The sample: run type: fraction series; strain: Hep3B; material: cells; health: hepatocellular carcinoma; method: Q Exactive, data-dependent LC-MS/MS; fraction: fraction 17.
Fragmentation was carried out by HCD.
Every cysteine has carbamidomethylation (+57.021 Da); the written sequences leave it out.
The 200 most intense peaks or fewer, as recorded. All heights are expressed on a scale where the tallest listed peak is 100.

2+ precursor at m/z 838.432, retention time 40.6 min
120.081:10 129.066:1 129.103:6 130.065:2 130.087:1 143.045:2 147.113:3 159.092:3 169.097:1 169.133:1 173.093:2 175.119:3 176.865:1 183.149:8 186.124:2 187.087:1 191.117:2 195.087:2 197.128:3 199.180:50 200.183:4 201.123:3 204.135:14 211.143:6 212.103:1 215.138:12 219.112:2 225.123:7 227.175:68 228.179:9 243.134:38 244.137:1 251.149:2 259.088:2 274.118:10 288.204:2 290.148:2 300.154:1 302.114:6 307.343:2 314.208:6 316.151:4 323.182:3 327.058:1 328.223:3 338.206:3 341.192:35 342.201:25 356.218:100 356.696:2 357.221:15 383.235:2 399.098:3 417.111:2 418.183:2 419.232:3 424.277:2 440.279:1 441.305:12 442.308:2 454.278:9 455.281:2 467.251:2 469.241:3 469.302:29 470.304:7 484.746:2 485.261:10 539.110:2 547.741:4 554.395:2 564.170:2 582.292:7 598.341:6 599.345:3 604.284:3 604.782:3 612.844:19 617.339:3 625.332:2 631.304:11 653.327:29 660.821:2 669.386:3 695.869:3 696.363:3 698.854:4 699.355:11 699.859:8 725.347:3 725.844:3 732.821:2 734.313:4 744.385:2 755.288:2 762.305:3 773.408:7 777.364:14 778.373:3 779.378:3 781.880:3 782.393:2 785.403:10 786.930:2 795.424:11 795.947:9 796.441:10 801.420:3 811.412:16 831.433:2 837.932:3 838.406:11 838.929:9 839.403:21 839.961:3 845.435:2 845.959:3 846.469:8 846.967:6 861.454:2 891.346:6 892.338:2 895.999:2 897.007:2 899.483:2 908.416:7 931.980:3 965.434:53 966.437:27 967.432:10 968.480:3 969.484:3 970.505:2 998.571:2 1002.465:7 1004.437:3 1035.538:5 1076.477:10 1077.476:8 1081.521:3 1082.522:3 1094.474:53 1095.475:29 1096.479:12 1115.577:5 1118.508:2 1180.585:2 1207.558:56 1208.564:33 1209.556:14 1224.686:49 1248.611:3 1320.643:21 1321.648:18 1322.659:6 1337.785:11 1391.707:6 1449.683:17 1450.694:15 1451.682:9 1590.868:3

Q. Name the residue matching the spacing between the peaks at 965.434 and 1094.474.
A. They sit 129.040 apart, and that matches glutamate (E) (residue mass 129.043).

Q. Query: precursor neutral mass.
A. Neutral mass: 1674.849 Da; formula: (m/z − 1.00728) × 2.

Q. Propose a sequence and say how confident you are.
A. ILEIIEGMCYLHGK [very high]

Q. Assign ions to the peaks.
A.
| m/z | ion |
|---|---|
| 129.103 | y1-H2O |
| 130.087 | y1-NH3 |
| 147.113 | y1 |
| 186.124 | y2-H2O |
| 195.087 | internal-HG |
| 199.180 | a2 |
| 200.183 | a2 M+1 |
| 204.135 | y2 |
| 215.138 | internal-LE-CO |
| 225.123 | internal-LE-H2O |
| 227.175 | b2 |
| 228.179 | b2 M+1 |
| 243.134 | internal-LE |
| 244.137 | internal-LE M+1 |
| 251.149 | internal-LH |
| 300.154 | internal-IEG |
| 323.182 | y3-H2O |
| 328.223 | a3 |
| 338.206 | b3-H2O |
| 341.192 | y3 |
| 356.218 | b3 |
| 357.221 | b3 M+1 |
| 441.305 | a4 |
| 442.308 | a4 M+1 |
| 454.278 | y4 |
| 455.281 | y4 M+1 |
| 469.302 | b4 |
| 470.304 | b4 M+1 |
| 485.261 | internal-EIIE |
| 547.741 | y9^2+ |
| 604.284 | y10^2+ |
| 604.782 | y10^2+ M+1 |
| 617.339 | y5 |
| 660.821 | y11^2+ |
| 725.347 | y12^2+ |
| 725.844 | y12^2+ M+1 |
| 777.364 | y6 |
| 778.373 | y6 M+1 |
| 779.378 | y6 M+2 |
| 781.880 | y13^2+ |
| 899.483 | b8 |
| 908.416 | y7 |
| 965.434 | y8 |
| 966.437 | y8 M+1 |
| 967.432 | y8 M+2 |
| 1076.477 | y9-H2O |
| 1077.476 | y9-H2O M+1 |
| 1094.474 | y9 |
| 1095.475 | y9 M+1 |
| 1096.479 | y9 M+2 |
| 1207.558 | y10 |
| 1208.564 | y10 M+1 |
| 1320.643 | y11 |
| 1321.648 | y11 M+1 |
| 1322.659 | y11 M+2 |
| 1449.683 | y12 |
| 1450.694 | y12 M+1 |

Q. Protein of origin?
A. Receptor-interacting serine/threonine-protein kinase 1 (RIPK1, Q13546), residues 119 to 132.

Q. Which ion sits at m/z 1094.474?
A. m/z 1094.474 represents y9, namely the last 9 residues (EGMCYLHGK), charge 1+.

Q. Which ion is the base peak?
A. m/z 356.218 is due to b3, that is, the first 3 residues (ILE), charge 1+.

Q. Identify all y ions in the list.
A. y1, y2, y3, y4, y5, y6, y7, y8, y9, y10, y11, y12 and y13.